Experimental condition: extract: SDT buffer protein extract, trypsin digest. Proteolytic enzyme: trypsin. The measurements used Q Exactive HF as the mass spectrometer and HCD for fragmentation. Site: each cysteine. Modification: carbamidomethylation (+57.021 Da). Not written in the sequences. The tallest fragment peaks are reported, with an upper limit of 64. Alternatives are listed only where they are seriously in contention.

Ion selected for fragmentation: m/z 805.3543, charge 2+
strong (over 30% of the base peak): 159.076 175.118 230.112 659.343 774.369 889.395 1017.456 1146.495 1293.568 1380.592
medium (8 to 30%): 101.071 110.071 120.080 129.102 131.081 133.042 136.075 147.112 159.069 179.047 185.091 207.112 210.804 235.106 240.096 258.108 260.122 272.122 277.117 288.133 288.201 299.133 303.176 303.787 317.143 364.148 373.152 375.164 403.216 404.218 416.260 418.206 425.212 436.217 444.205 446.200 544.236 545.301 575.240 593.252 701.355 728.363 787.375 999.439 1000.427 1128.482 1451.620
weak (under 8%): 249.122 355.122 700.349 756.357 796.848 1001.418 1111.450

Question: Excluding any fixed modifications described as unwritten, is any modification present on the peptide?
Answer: Yes, list deamidation on N9.

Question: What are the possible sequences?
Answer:
1) SAASFEQDN(deam)NELQR (prob. 95%)

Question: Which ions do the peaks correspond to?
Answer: 101.07 immonium Q, 120.08 immonium F, 131.08 a2, 159.08 b2, 175.12 y1, 207.11 internal-SF-CO, 230.11 b3, 235.11 internal-SF, 240.10 internal-EQ-H2O, 249.12 internal-FE-CO, 258.11 internal-EQ, 277.12 internal-FE, 299.13 b4-H2O, 303.18 y2, 317.14 b4, 364.15 internal-SFE, 416.26 y3, 446.20 b5-H2O, 545.30 y4, 575.24 b6-H2O, 593.25 b6, 659.34 y5, 756.36 y6-H2O, 774.37 y6, 796.85 precursor-NH3²⁺, 889.40 y7, 999.44 y8-H2O, 1000.43 y8-NH3, 1017.46 y8, 1128.48 y9-H2O, 1146.50 y9, 1293.57 y10, 1380.59 y11, 1451.62 y12